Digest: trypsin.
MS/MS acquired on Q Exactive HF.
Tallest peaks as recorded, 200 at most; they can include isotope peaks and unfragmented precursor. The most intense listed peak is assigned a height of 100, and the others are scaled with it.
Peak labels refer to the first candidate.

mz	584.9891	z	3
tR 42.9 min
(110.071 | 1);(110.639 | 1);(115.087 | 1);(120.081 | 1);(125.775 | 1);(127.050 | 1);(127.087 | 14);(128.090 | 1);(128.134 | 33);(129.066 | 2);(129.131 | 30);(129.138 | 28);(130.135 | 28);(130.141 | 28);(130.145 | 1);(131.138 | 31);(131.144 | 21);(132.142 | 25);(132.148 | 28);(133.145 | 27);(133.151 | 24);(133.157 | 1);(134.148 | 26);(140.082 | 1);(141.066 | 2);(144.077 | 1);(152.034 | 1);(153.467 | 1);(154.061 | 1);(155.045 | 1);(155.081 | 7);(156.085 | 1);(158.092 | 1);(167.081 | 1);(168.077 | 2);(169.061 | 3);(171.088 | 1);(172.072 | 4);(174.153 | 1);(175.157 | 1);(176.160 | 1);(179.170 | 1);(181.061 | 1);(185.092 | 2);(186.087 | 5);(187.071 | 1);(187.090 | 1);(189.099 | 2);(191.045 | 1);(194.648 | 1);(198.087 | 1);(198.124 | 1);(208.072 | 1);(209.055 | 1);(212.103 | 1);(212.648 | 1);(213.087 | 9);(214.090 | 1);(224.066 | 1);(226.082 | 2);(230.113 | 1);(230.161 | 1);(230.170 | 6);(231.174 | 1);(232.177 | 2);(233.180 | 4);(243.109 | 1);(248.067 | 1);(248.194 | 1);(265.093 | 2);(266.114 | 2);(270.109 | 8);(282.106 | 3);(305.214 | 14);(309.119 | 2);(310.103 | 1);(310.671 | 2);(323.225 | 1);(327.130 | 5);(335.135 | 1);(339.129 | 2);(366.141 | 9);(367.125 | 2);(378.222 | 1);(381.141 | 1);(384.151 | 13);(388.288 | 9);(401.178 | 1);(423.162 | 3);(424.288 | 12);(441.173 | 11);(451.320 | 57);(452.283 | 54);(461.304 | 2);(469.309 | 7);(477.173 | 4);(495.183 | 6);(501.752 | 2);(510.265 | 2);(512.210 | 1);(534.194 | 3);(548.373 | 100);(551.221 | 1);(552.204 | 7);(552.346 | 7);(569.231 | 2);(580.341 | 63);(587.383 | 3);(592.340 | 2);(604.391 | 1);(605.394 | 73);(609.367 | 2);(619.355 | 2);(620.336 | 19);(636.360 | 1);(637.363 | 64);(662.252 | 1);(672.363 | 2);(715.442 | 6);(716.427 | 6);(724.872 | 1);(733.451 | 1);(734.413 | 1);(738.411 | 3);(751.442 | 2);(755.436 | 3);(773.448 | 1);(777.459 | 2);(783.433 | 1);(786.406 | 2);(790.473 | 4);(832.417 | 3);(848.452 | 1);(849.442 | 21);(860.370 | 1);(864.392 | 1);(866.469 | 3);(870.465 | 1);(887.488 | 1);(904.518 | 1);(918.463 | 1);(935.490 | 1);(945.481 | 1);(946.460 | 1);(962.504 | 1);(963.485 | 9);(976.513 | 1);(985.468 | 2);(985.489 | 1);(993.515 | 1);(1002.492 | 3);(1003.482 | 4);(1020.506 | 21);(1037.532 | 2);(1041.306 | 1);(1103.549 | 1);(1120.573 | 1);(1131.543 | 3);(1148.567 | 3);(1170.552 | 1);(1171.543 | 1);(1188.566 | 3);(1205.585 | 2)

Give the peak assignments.
451.320 [y1 +K(tmtpro)], 548.373 [y2 +P], 605.394 [y3 +G], 733.451 [y4 +Q], 790.473 [y5 +G], 904.518 [y6 +N], 452.283 [b1 +(tmtpro)-F], 580.341 [b2 +Q], 637.363 [b3 +G], 734.413 [b4 +P], 849.442 [b5 +D], 963.485 [b6 +N], 1020.506 [b7 +G], 1148.567 [b8 +Q], 1205.585 [b9 +G], 587.383 [y3-18], 715.442 [y4-18], 716.427 [y4-17], 773.448 [y5-17], 887.488 [y6-17], 619.355 [b3-18], 620.336 [b3-17], 832.417 [b5-17], 945.481 [b6-18], 946.460 [b6-17], 1002.492 [b7-18], 1003.482 [b7-17], 1131.543 [b8-17], 1188.566 [b9-17], 424.288 [a1], 552.346 [a2], 609.367 [a3], 935.490 [a6], 1120.573 [a8], 127.087 [GP-28 internal], 144.077 [NG-28 internal], 155.081 [GP internal], 158.092 [QG-28 internal], 172.072 [NG internal], 185.092 [PD-28 internal], 186.087 [QG internal], 213.087 [PD internal], 243.109 [GQG internal], 270.109 [GPD internal], 327.130 [PDN internal], 384.151 [GPDN internal], 512.210 [PDNGQ internal], 569.231 [PDNGQG internal], 120.081 [imm F], 305.214 [cleaved tag], 128.134 [reporter], 129.131 [reporter], 129.138 [reporter], 130.135 [reporter], 130.141 [reporter], 130.145 [reporter], 131.138 [reporter], 131.144 [reporter], 132.142 [reporter], 132.148 [reporter], 133.145 [reporter], 133.151 [reporter], 133.157 [reporter], 134.148 [reporter], 128.090 [GP-28 internal 13C], 156.085 [GP internal 13C], 187.090 [QG internal 13C], 214.090 [PD internal 13C]

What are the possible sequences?
#1 (tmtpro)-FQGPDNGQGPK(tmtpro) [99%]